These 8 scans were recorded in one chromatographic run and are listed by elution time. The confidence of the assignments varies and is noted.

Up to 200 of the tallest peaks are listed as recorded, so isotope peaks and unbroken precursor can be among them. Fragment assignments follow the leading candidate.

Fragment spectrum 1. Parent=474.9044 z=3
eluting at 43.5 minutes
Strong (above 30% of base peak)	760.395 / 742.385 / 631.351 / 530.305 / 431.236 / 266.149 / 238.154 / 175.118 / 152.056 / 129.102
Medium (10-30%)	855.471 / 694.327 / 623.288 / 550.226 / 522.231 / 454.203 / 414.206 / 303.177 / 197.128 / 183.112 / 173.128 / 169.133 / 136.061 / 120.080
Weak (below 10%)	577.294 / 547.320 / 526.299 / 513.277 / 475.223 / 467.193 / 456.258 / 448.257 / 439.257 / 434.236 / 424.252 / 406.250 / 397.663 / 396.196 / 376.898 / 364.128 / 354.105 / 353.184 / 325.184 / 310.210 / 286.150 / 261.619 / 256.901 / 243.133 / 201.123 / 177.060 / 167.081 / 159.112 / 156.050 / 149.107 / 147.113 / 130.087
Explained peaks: [(175.118, "y1 +R"), (303.177, "y2 +Q"), (431.236, "y3 +Q"), (530.305, "y4 +V"), (631.351, "y5 +T"), (760.395, "y6 +E"), (354.105, "b3 +VSS[Phospho]"), (550.226, "b5 +PV"), (286.150, "y2-NH3"), (414.206, "y3-NH3"), (513.277, "y4-NH3"), (742.385, "y6-H2O"), (855.471, "y7-H2O"), (526.299, "y9-H2O++"), (353.184, "b4-H3PO4"), (159.112, "a2"), (522.231, "a5"), (169.133, "PV-CO internal"), (173.128, "TV-CO internal"), (183.112, "TV-H2O internal"), (197.128, "PV internal"), (201.123, "TV internal"), (243.133, "LE internal"), (310.210, "PVL internal"), (364.128, "S[Phospho]PV internal"), (439.257, "PVLE internal")]
Sequences that fit:
#1 VSS[Phospho]PVLETVQQR, probability 70%
#2 VS[Phospho]SPVLETVQQR, probability 30%
These differ only in where the modification sits.
Taxon: Mus musculus

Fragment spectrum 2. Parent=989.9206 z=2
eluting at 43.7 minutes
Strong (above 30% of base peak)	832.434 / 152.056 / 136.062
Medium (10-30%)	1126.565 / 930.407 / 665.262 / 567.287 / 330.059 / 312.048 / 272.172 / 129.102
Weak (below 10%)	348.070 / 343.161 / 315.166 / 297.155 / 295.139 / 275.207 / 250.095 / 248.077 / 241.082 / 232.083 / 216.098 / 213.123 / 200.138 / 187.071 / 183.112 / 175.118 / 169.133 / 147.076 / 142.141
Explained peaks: [(175.118, "y1 +R"), (272.172, "y2 +P"), (665.262, "y5 +PES[Phospho]"), (930.407, "y8 +PPA"), (187.071, "b2 +GE"), (343.161, "b4 +GV"), (567.287, "y5-H3PO4"), (832.434, "y8-H3PO4"), (216.098, "a3"), (315.166, "a4")]
Sequences that fit:
#1 GEGVS[Phospho]QVGPGTPPAPES[Phospho]PR, probability 80%
#2 GEGVSQVGPGT[Phospho]PPAPES[Phospho]PR, probability 10%
These differ only in where the modification sits.
Taxon: Mus musculus

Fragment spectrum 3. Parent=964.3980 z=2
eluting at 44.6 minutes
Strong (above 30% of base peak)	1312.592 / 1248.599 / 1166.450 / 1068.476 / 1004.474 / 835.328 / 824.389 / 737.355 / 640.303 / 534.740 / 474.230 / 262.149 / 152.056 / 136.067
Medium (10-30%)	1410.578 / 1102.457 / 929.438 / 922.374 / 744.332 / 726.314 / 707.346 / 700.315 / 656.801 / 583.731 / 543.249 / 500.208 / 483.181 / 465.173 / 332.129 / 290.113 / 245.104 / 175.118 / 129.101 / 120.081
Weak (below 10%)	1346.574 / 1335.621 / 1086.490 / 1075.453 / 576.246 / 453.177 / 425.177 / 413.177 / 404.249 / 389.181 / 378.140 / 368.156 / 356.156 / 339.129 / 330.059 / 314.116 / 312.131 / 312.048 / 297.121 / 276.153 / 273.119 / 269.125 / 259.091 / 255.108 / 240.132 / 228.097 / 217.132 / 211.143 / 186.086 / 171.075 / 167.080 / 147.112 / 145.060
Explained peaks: [(175.118, "y1 +R"), (262.149, "y2 +S"), (474.230, "y4 +PD"), (835.328, "y7 +PPS[Phospho]"), (922.374, "y8 +S"), (1166.450, "y10 +PM[Oxidation]"), (583.731, "y10++"), (1410.578, "y12 +PF"), (145.060, "b2 +GS"), (273.119, "b3 +Q"), (543.249, "y5-H3PO4"), (640.303, "y6-H3PO4"), (737.355, "y7-H3PO4"), (824.389, "y8-H3PO4"), (1068.476, "y10-H3PO4"), (1102.457, "y10-CH4SO"), (534.740, "y10-H3PO4++"), (1312.592, "y12-H3PO4"), (1346.574, "y12-CH4SO"), (656.801, "y12-H3PO4++"), (700.315, "y13-H3PO4++"), (255.108, "b3-H2O"), (312.131, "b4-H2O"), (413.177, "b5-H2O"), (500.208, "b6-H2O"), (744.332, "b8-H2O"), (1075.453, "b11-H2O"), (186.086, "QG internal"), (314.116, "PM[Oxidation]S-H2O internal"), (332.129, "PM[Oxidation]S internal"), (576.246, "PFPM[Oxidation]S internal"), (120.081, "F immonium")]
Sequences that fit:
#1 GSQGTSPFPM[Oxidation]SPPS[Phospho]PDSR, probability 99%
Cleavages seen: 9 of 17
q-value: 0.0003
Taxon: Mus musculus

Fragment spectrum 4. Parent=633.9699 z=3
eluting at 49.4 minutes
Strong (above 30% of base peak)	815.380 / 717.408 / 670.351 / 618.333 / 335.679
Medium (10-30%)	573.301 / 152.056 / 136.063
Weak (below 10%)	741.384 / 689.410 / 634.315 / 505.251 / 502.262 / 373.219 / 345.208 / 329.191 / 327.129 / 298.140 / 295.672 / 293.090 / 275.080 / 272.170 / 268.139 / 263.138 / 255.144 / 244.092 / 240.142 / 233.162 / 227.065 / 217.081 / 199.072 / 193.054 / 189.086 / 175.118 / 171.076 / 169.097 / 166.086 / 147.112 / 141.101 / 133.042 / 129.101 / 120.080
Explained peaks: [(175.118, "y1 +R"), (272.170, "y2 +P"), (373.219, "y3 +T"), (502.262, "y4 +E"), (573.301, "y5 +A"), (670.351, "y6 +P"), (335.679, "y6++"), (741.384, "y7 +A"), (268.139, "b2 +[Gln->pyro-Glu]-QR"), (815.380, "b7"), (255.144, "y2-NH3"), (505.251, "b5-H3PO4"), (618.333, "b6-H3PO4"), (717.408, "b7-H3PO4"), (240.142, "a2"), (141.101, "PA-CO internal"), (169.097, "PA internal"), (189.086, "DT-CO internal"), (199.072, "DT-H2O internal"), (217.081, "DT internal"), (244.092, "QD internal"), (298.140, "PAE internal")]
Sequences that fit:
#1 [Gln->pyro-Glu]-QRPAS[Phospho]LVQDTAPAETPR, probability 99%
Cleavages seen: 9 of 16
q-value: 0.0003
Taxon: Mus musculus

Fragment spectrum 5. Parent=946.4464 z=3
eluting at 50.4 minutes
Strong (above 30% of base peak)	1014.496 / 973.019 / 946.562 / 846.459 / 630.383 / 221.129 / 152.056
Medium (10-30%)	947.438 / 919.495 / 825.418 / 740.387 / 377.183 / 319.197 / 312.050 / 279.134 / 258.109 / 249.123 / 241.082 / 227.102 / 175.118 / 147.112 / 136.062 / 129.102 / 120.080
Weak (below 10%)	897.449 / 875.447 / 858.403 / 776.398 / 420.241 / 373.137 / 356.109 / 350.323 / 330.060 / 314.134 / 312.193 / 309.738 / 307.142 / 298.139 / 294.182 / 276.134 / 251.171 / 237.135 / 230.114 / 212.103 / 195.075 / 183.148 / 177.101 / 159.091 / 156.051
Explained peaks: [(147.112, "y1 +K"), (319.197, "y3 +AT"), (420.241, "y4 +T"), (630.383, "y6 +PL"), (846.459, "y8 +SE"), (249.123, "b2 +TF"), (377.183, "b3 +Q"), (129.102, "y1-H2O"), (825.418, "y15-H3PO4++"), (973.019, "y18-H3PO4++"), (221.129, "a2"), (227.102, "EP internal"), (230.114, "QE-CO internal"), (237.135, "VH internal"), (258.109, "QE internal"), (276.134, "FQ internal"), (294.182, "PLT-H2O internal"), (312.193, "PLT internal"), (314.134, "SEP internal"), (373.137, "QED internal"), (120.080, "F immonium")]
Sequences that fit:
#1 TFQEDSSPVVHQS[Phospho]LQEVSEPLTATK, probability 85%
Cleavages seen: 7 of 24

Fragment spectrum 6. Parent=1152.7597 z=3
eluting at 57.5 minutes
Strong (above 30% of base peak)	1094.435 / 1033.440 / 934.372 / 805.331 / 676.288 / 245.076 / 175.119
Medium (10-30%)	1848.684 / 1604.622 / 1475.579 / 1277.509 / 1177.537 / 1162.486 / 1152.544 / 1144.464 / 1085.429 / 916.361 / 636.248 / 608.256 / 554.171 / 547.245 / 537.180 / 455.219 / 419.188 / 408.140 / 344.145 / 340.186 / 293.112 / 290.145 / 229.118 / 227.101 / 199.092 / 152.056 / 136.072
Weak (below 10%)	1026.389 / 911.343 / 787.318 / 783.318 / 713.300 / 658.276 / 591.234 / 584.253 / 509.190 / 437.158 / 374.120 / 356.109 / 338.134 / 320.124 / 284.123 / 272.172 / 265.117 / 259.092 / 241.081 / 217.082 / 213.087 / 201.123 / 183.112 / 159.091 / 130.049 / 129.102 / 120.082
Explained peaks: [(175.119, "y1 +R"), (290.145, "y2 +D"), (419.188, "y3 +E"), (547.245, "y4 +Q"), (676.288, "y5 +E"), (805.331, "y6 +E"), (934.372, "y7 +E"), (1033.440, "y8 +V"), (1162.486, "y9 +E"), (1277.509, "y10 +D"), (293.112, "b2 +YE"), (408.140, "b3 +D"), (537.180, "b4 +E"), (636.248, "b5 +V"), (783.318, "b6 +F"), (658.276, "y5-H2O"), (787.318, "y6-H2O"), (916.361, "y7-H2O"), (1144.464, "y9-H2O"), (1475.579, "y12-H3PO4"), (1604.622, "y13-H3PO4"), (1848.684, "y15-H3PO4"), (1094.435, "y18-H3PO4++"), (265.117, "a2"), (509.190, "a4"), (608.256, "a5"), (201.123, "EV-CO internal"), (217.082, "SE internal"), (227.101, "EP internal"), (229.118, "EV internal"), (241.081, "EE-H2O internal"), (245.076, "ED internal"), (259.092, "EE internal"), (320.124, "FGD internal"), (340.186, "PEL internal"), (344.145, "DEV internal"), (356.109, "EDE-H2O internal"), (374.120, "EDE internal"), (584.253, "PELDE internal"), (713.300, "PELDEE internal"), (120.082, "F immonium")]
Sequences that fit:
#1 YEDEVFGDSEPELDEES[Phospho]EDEVEEEQEDR, probability 99%
Cleavages seen: 15 of 27
Taxon: Mus musculus

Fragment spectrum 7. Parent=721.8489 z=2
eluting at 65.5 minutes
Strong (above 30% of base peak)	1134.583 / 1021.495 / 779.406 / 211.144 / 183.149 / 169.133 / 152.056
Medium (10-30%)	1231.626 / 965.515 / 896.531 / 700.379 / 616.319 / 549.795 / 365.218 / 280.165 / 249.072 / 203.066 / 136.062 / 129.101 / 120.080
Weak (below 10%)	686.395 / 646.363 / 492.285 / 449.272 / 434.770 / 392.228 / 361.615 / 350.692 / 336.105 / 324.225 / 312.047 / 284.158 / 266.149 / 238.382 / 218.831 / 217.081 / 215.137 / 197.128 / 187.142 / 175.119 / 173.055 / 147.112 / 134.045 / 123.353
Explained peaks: [(134.045, "y1 +D"), (249.072, "y2 +D"), (336.105, "y3 +S"), (211.144, "b2 +LP"), (324.225, "b3 +I"), (1021.495, "y9-H3PO4"), (1134.583, "y10-H3PO4"), (1231.626, "y11-H3PO4"), (616.319, "y11-H3PO4++"), (896.531, "b8-H3PO4"), (183.149, "a2"), (203.066, "SD internal"), (120.080, "F immonium")]
Sequences that fit:
#1 LPIFSRLS[Phospho]ISDD, probability 70%
#2 LPIFS[Phospho]RLSISDD, probability 25%
These differ only in where the modification sits.

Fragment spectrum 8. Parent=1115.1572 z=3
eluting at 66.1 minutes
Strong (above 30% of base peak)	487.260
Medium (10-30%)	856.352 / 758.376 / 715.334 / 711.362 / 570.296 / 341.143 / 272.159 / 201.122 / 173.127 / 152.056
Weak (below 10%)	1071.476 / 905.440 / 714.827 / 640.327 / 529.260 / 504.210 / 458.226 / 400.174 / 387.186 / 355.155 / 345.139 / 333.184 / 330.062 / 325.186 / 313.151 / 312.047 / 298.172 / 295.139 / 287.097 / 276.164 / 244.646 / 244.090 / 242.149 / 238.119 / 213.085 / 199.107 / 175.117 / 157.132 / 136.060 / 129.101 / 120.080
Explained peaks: [(175.117, "y1 +R"), (276.164, "y2 +T"), (333.184, "y3 +G"), (487.260, "y5 +PG"), (856.352, "y8 +STT[Phospho]"), (714.827, "y14++"), (201.122, "b2 +TV"), (272.159, "b3 +A"), (570.296, "y6-H3PO4"), (758.376, "y8-H3PO4"), (905.440, "y9-H3PO4"), (640.327, "b7-H3PO4"), (711.362, "b8-H3PO4"), (173.127, "a2"), (199.107, "TP internal"), (242.149, "QL internal"), (244.090, "QD internal"), (313.151, "TPGG internal"), (341.143, "PQD internal"), (120.080, "F immonium")]
Sequences that fit:
#1 TVAIS[Phospho]DAAQLPQDYC[Carbamidomethyl]TTPGGTLFSTT[Phospho]PGGTR, probability 75%
#2 TVAIS[Phospho]DAAQLPQDYC[Carbamidomethyl]TTPGGTLFS[Phospho]TTPGGTR, probability 5%
These differ only in where the modification sits.

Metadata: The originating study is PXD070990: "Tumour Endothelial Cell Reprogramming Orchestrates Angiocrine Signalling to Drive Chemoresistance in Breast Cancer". Organism(s): Mus musculus. The sample: strain: MMTV-PyMT tumour-derived cancer cells; material: cultured tumour epithelial cells; time: 2 days; extract: phosphopeptides (TiO2 enrichment). Peptides were produced with trypsin as the protease. Acquisition instrument: Q Exactive.